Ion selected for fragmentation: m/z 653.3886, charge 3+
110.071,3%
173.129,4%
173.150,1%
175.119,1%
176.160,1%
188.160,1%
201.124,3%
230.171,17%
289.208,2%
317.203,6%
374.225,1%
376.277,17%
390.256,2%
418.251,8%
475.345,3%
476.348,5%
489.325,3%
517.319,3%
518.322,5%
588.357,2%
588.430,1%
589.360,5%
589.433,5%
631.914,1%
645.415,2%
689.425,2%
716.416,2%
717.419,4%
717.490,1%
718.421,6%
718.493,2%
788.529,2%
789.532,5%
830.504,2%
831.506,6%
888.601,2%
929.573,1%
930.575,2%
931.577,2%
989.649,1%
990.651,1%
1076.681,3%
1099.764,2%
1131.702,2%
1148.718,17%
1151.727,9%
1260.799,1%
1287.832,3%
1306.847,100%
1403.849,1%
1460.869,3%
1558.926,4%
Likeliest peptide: SILSPGGSC[Carbamidomethyl]GPIK[TMT6plex]VK[TMT6plex]
Reliability: 0.80
Measured neutral mass: 1957.144 Da
Fragment annotation:
173.129 → a_2
201.124 → b_2
230.171 → intact tag
376.277 → y_1
475.345 → y_2
1099.764 → y_6
1403.849 → y_9
1460.869 → y_10

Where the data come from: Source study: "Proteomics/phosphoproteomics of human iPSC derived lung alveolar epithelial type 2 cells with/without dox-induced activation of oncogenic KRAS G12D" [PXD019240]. The analysed material came from Homo sapiens. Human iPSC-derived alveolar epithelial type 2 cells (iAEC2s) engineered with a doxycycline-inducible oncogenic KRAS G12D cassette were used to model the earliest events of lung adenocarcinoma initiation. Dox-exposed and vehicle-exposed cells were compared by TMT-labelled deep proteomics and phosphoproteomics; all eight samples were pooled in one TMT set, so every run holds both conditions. Sample details: strain: iPSC line with NKX2-1 GFP and SFTPC tdTomato reporters; material: iPSC-derived alveolar epithelial type 2 cells; genotype: doxycycline-inducible KRAS G12D in AAVS1; extract: whole proteome; tmt mix: doxycycline vs vehicle. The digestion used trypsin. Mass spectrometer used: Q Exactive HF-X. These are deconvoluted peaks, so an ion of higher charge, the precursor included, can appear at its 1+ m/z.